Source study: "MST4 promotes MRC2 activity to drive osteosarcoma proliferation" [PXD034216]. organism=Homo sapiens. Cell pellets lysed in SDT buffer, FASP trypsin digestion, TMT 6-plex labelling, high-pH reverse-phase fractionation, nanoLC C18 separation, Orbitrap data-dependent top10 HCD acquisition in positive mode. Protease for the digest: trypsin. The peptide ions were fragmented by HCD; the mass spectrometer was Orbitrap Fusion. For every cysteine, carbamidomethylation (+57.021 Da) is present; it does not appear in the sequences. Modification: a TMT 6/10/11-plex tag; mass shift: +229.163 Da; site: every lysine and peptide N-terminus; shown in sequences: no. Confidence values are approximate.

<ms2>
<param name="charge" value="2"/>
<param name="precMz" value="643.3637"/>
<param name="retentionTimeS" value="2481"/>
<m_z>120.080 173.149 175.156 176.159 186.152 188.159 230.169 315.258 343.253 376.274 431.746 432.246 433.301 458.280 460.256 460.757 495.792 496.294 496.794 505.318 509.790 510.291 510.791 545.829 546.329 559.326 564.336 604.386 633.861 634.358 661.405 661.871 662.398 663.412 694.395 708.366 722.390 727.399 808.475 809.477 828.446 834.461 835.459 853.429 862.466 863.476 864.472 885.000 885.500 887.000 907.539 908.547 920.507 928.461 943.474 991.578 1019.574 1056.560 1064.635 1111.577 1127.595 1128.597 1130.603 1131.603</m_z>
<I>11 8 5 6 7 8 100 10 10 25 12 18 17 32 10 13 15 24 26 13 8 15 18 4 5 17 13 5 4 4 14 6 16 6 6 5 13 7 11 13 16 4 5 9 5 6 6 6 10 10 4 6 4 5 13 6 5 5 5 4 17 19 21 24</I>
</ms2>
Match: LDTYMGK, 99%
Mods: only the fixed ones | Chemical formula: C52[13C]8H98N10[15N]2O16S | Intensity explained: 38% | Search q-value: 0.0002 | Order not fixed by the main ion series: none
Peak identities:
- 376.27: y1
- 433.30: y2
- 564.34: y3
- 727.40: y4
- 828.45: y5
- 943.47: y6
- 343.25: b1
- 458.28: b2
- 559.33: b3
- 722.39: b4
- 853.43: b5
- 546.33: y3-H2O
- 315.26: a1
- 694.40: a4
- 634.36: precursor-H2O++
- 230.17: tag ion